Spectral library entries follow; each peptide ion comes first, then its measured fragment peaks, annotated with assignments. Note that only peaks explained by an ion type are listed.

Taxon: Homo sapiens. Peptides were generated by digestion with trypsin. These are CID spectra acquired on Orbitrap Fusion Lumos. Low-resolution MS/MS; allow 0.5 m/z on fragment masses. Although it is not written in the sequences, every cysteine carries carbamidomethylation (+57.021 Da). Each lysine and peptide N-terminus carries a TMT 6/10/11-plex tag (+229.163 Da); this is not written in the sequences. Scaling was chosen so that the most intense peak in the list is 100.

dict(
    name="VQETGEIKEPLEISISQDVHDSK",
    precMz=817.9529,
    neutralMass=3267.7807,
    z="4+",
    peaks=[(329.3, 6, "b1"), (358.4, 38, "y1-H2O or y4²⁺"), (376.3, 11, "y1"), (407.9, 21, "y5²⁺"), (463.3, 62, "y2"), (464.3, 16, "y2 iso1"), (560.3, 6, "y3-H2O"), (572.9, 12, "y8²⁺"), (578.4, 67, "y3"), (579.3, 25, "y3 iso1"), (586.4, 8, "b3"), (672.4, 15, "b8²⁺"), (687.4, 6, "b4"), (715.5, 61, "y4"), (716.5, 28, "y4 iso1"), (729.5, 8, "y11²⁺"), (737.2, 100, "b9²⁺"), (794.2, 7, "y12²⁺"), (796.6, 6, "y5-H2O"), (799.8, 18, "y17³⁺"), (842.3, 21, "b11²⁺"), (873.5, 10, "b6"), (906.8, 56, "b12²⁺"), (929.5, 14, "y6"), (963.4, 36, "b13²⁺ or y15²⁺"), (986.6, 6, "b7"), (997.9, 32, "b14-H2O²⁺"), (1006.9, 25, "b14²⁺"), (1107.0, 10, "b16²⁺"), (1144.6, 12, "y8"), (1145.6, 11, "y8 iso1"), (1228.5, 70, "b18²⁺"), (1278.1, 32, "b19²⁺"), (1472.8, 5, "b9")]
)
Confidence: 0.99

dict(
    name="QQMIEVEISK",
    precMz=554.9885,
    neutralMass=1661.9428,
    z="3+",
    peaks=[(376.3, 58, "y1"), (377.3, 5, "y1 iso1"), (402.8, 4, "y5²⁺"), (430.3, 8, "b5²⁺"), (463.3, 61, "y2"), (464.4, 4, "y2 iso1"), (479.8, 24, "b6²⁺"), (544.4, 52, "b7²⁺"), (576.5, 20, "y3"), (600.8, 65, "b8²⁺"), (644.5, 100, "b9²⁺"), (705.5, 8, "y4"), (730.5, 7, "b4"), (859.5, 10, "b5"), (958.6, 5, "b6"), (1087.5, 9, "b7"), (1088.6, 2, "b7 iso1")]
)
Confidence: 0.99

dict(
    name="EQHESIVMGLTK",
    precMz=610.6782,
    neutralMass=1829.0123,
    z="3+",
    peaks=[(376.3, 45, "y1"), (420.8, 16, "b5²⁺"), (468.3, 33, "b6-H2O²⁺"), (477.4, 100, "y2"), (478.2, 6, "y2 iso1"), (526.9, 99, "b7²⁺"), (572.4, 5, "y3-H2O"), (590.5, 25, "y3"), (592.3, 70, "b8²⁺"), (620.9, 58, "b9²⁺"), (624.3, 2, "b3"), (629.4, 9, "y4-H2O"), (647.4, 61, "y4"), (648.5, 7, "y4 iso1"), (663.4, 16, "y10-H2O²⁺"), (677.4, 60, "b10²⁺"), (719.0, 16, "b11-H2O²⁺"), (728.0, 57, "b11²⁺"), (760.5, 4, "y5-H2O"), (778.5, 34, "y5"), (779.5, 6, "y5 iso1"), (877.6, 14, "y6"), (953.5, 3, "b6"), (1052.5, 2, "b7")]
)
Confidence: 0.99

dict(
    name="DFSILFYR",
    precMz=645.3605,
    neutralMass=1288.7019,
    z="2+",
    peaks=[(321.2, 19, "y2-NH3"), (338.1, 7, "y2"), (345.2, 22, "b1"), (464.3, 7, "a2"), (468.2, 21, "y3-NH3"), (473.3, 19, "y7²⁺"), (485.3, 10, "y3"), (492.3, 8, "b2"), (579.4, 25, "b3"), (598.4, 8, "y4"), (636.5, 77, "precursor-H2O²⁺"), (664.4, 8, "a4"), (692.4, 63, "b4"), (693.2, 4, "b4 iso1"), (711.4, 8, "y5"), (798.5, 21, "y6"), (805.5, 100, "b5"), (806.5, 4, "b5 iso1"), (945.6, 53, "y7"), (946.6, 7, "y7 iso1"), (952.6, 84, "b6"), (1087.7, 6, "a7"), (1115.7, 37, "b7")]
)
Confidence: 0.99